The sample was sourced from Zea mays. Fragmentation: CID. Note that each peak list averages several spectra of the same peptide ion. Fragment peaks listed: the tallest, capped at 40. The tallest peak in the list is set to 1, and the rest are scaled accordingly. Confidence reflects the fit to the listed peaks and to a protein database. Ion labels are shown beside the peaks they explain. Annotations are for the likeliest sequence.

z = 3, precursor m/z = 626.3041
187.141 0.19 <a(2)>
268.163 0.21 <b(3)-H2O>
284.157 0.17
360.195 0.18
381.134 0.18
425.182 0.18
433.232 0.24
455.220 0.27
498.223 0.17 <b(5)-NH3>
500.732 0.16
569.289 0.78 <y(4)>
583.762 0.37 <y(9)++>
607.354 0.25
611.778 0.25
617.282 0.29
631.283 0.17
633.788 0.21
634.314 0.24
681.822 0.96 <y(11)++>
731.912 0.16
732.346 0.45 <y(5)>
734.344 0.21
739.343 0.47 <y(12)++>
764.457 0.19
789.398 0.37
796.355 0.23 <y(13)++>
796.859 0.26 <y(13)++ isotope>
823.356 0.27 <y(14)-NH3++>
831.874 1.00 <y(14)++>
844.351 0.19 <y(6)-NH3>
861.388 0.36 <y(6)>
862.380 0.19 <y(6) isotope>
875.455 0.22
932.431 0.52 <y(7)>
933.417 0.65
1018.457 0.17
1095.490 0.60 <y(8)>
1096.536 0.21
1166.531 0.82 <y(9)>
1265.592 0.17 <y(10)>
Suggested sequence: TLANDPVAYAEYHAWR (99%)
Monoisotopic mass: 1875.8904 Da
Backbone bonds with an ion: 11 of 15